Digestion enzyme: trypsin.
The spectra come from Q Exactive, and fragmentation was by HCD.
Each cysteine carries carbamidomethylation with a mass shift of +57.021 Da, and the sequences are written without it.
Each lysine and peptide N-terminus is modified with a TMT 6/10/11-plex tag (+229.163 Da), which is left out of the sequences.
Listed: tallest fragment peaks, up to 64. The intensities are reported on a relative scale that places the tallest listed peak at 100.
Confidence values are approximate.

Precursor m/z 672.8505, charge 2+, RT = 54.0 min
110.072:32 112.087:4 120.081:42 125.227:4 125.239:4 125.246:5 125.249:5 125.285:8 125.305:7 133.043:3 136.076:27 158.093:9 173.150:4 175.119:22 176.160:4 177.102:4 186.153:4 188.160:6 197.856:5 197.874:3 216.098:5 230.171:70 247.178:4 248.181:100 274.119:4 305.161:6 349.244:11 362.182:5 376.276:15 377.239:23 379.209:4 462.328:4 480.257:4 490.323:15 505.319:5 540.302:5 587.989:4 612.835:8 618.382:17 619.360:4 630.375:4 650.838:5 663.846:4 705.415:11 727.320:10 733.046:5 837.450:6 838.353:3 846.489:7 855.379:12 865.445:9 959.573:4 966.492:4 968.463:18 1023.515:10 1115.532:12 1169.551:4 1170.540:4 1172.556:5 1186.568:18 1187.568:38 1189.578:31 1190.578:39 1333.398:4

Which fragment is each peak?
y1: 175.119
y3: 379.209
y4: 480.257
y6: 727.320
y7: 855.379
y8: 968.463
b1: 377.239
b2: 490.323
b3: 618.382
b4: 705.415
b5: 865.445
b6: 966.492
b7: 1023.515
y1-NH3: 158.093
y2-NH3: 305.161
y3-NH3: 362.182
y7-NH3: 838.353
a1: 349.244
a2: 462.328
a5: 837.450
precursor-H2O++: 663.846
R-NH3 immonium: 112.087
F immonium: 120.081
C(cam) immonium: 133.043
whole tag: 230.171

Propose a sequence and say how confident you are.
FLQSCTGFR
Certainty: high

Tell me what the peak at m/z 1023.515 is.
You are looking at b7 at m/z 1023.515, which corresponds to the first 7 residues (FLQSCTG), charge 1+.

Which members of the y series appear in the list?
y1, y3, y4, y6, y7 and y8.